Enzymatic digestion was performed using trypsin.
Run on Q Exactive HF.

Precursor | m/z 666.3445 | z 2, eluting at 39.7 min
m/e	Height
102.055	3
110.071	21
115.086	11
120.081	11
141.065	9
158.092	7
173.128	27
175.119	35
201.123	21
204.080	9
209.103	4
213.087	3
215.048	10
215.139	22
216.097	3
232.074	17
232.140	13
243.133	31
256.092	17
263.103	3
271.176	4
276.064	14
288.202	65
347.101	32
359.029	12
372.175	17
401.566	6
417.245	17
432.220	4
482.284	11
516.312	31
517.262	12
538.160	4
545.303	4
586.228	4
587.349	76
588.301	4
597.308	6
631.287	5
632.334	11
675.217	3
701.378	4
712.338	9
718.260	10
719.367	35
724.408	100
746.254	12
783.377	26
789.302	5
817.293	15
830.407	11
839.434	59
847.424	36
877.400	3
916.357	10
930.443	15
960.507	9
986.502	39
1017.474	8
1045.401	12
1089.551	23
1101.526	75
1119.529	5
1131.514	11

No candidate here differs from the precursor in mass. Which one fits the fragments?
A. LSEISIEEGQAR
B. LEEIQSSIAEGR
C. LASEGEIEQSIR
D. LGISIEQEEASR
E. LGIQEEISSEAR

Option B. Ion types: b and y; matched: 2 for A, 11 for B, 3 for C, 1 for D and 1 for E.

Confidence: 0.99
Identified fragments: y1 +R = 175.119, y2 +G = 232.140, y4 +AE = 432.220, y5 +I = 545.303, y6 +S = 632.334, y7 +S = 719.367, y8 +Q = 847.424, y9 +I = 960.507, y10 +E = 1089.551, b2 +LE = 243.133, b3 +E = 372.175, y1-NH3 = 158.092, a2 = 215.139, imm(E) = 102.055
Further peaks fit a co-eluting peptide: AC[Carbamidomethyl]DFDHAVELR [z=2] - b2 = 232.074, y2 = 288.202, b3 = 347.101, y3 = 417.245, y4 = 516.312, y5 = 587.349, y6 = 724.408, b6 = 746.254, b7 = 817.293, y7 = 839.434, b8 = 916.357, y8 = 986.502, b9 = 1045.401, y9 = 1101.526